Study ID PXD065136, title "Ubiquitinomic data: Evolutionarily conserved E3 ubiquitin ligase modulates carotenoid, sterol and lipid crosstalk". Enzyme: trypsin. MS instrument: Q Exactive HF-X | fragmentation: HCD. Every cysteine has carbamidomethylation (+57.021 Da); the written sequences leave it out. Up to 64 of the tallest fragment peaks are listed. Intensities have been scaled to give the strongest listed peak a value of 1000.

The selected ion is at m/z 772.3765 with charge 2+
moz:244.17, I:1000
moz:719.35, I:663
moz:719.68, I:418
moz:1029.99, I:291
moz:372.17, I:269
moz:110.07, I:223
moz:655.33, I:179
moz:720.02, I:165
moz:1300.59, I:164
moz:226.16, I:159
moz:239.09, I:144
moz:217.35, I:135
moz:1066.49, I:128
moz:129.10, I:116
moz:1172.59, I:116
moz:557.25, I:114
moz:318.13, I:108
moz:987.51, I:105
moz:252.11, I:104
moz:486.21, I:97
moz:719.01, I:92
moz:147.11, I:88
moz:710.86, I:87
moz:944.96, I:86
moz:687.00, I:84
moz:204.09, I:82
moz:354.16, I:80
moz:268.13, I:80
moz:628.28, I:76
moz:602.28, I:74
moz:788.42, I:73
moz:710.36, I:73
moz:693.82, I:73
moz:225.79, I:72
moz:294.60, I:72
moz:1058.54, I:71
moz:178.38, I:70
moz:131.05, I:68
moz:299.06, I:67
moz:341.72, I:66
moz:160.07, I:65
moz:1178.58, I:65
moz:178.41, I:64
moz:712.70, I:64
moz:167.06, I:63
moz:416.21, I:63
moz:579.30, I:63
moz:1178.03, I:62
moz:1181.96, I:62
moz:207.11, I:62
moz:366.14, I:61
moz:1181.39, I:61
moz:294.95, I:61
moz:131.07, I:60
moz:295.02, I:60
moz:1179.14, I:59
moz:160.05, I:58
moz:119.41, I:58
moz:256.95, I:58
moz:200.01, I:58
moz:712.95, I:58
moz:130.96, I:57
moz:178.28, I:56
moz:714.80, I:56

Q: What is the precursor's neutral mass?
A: First m/z − 1.00728, then × 2: 1542.738 Da.

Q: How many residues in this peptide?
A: 15 amino acid residues.

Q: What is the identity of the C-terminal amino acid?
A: Lysine, written K.

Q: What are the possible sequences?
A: AYHNAAQTASIGDPK [firm]

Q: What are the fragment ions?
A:
mz,ion
110.07,immonium H
129.10,y1-H2O
147.11,y1
207.11,a2
226.16,y2-H2O
244.17,y2
354.16,b3-H2O
372.17,b3
416.21,y4
486.21,b4
557.25,b5
628.28,b6
655.33,y13++
788.42,y8
987.51,y10
1058.54,y11
1172.59,y12
1300.59,b13

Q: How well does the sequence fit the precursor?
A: By calculation the m/z is 772.3786, which means an error of -2.7 ppm.

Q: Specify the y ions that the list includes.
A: y1, y2, y4, y8, y10, y11, y12 and y13.

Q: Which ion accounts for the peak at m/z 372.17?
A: The peak at m/z 372.17 is assigned to b3, which represents the first 3 residues (AYH), charge 1+.

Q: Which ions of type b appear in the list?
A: b3, b4, b5, b6 and b13.